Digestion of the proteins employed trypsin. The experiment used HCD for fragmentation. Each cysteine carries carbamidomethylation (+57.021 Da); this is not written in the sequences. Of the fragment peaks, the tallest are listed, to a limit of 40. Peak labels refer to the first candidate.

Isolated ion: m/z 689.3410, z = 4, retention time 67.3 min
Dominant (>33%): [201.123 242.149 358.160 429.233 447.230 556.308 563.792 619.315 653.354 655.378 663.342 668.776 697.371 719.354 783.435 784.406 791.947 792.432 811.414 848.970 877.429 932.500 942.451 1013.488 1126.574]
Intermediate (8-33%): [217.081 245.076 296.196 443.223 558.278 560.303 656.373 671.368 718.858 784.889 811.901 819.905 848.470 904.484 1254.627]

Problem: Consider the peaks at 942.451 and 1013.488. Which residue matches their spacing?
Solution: Delta = 71.037; match: alanine (A) (residue mass 71.037).

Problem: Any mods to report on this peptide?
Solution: Yes, this peptide carries oxidation on M8.

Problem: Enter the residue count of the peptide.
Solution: Its length is 25 residues.

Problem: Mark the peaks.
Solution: 447.230 y4 | 697.371 y6 | 811.414 y7 | 942.451 y8 | 1013.488 y9 | 1126.574 y10 | 563.792 y10++ | 1254.627 y11 | 663.342 y12++ | 819.905 y15++ | 877.429 y16++ | 443.223 b4 | 556.308 b5 | 655.378 b6 | 783.435 b7 | 619.315 y11-NH3++ | 718.858 y13-NH3++ | 201.123 int(LS) | 242.149 int(QL) | 719.354 y13-NH3++ isotope

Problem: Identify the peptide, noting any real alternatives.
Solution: KENALVQM(+15.99)ADANQAQLAMNHLSGQR
Confidence: very strong